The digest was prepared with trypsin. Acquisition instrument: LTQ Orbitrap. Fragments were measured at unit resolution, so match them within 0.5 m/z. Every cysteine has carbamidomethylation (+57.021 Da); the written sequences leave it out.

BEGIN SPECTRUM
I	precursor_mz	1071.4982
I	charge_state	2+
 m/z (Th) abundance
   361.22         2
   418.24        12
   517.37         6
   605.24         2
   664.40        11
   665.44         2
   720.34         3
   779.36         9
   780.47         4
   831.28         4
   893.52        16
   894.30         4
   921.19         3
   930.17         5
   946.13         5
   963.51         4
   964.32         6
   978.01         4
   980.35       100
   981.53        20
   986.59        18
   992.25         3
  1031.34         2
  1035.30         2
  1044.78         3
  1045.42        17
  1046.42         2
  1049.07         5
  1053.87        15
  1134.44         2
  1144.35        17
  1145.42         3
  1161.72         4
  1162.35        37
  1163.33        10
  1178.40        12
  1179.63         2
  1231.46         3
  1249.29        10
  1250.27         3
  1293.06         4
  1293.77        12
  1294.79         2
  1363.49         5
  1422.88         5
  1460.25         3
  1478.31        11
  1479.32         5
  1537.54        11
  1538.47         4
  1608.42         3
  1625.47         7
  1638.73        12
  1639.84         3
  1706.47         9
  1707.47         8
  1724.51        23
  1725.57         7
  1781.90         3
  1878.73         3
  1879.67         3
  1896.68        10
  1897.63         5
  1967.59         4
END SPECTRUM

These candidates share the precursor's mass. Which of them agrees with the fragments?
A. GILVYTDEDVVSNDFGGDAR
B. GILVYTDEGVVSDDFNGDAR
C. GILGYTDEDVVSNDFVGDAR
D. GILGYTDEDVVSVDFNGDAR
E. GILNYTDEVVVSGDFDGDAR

The answer is GILGYTDEDVVSNDFVGDAR, option C.

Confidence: 99%
Interpreted peaks: y9 (980.35), b11 (1162.35), b16 (1724.51), y9+i (981.53), y18(2+) (986.59), b10-H2O (1045.42), b11-H2O (1144.35), y8 (893.52), y15 (1638.73), y4 (418.24), y12 (1293.77), y11 (1178.40), y6 (664.40), y14 (1537.54), b14 (1478.31), b11+i (1163.33), b18 (1896.68), b12 (1249.29), y7 (779.36), b15 (1625.47), b16+i (1725.57), b9 (964.32), y5 (517.37), b18+i (1897.63), b9-H2O (946.13), b13 (1363.49), b14+i (1479.32), b19 (1967.59), b8-H2O (831.28), y7+i (780.47), y14+i (1538.47), b11-H2O+i (1145.42), b12-H2O (1231.46), b12+i (1250.27), b17 (1781.90), y15+i (1639.84), b18-H2O (1878.73), b7 (720.34), b6 (605.24), b10-H2O+i (1046.42), a11 (1134.44), y6+i (665.44), y12+i (1294.79), a10 (1035.30), y3 (361.22)